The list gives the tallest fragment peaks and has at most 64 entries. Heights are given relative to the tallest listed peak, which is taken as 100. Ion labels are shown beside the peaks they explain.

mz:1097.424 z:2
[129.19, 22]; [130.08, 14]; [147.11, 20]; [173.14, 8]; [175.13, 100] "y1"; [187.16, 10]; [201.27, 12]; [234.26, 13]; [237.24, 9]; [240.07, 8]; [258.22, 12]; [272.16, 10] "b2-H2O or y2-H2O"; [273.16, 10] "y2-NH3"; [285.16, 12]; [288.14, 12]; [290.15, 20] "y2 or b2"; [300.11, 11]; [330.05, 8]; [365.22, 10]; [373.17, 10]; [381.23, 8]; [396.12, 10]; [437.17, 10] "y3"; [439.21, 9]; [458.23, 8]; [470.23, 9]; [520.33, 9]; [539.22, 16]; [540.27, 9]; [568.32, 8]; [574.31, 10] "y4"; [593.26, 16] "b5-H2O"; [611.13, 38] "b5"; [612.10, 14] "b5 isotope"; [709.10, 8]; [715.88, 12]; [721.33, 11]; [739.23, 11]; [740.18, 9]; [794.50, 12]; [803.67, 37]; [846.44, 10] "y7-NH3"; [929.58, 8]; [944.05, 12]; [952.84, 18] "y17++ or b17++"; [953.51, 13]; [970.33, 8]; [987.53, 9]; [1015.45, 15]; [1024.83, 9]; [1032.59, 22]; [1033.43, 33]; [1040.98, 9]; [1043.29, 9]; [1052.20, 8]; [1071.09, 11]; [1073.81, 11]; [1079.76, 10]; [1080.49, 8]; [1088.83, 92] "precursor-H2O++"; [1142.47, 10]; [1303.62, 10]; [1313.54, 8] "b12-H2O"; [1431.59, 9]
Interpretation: EC[Carbamidomethyl]PSDEC[Carbamidomethyl]GAGVFMASHFDR with a sodium ion in place of a proton (+21.982 Da) (unlocalised)
Match confidence: low
Neutral mass: 2192.833 Da

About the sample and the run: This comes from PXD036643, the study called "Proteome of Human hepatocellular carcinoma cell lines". Source species: Homo sapiens. The sample: run type: fraction series; strain: HCCLM3; material: cultured cells; health: hepatocellular carcinoma; medium: DMEM with 10% fetal bovine serum; extract: whole-cell lysate tryptic peptides, high-pH reversed-phase fractionated; fraction: 3. Digestion: trypsin. Acquired on Q Exactive HF with HCD. Expect fragment mass errors of up to 0.5 m/z.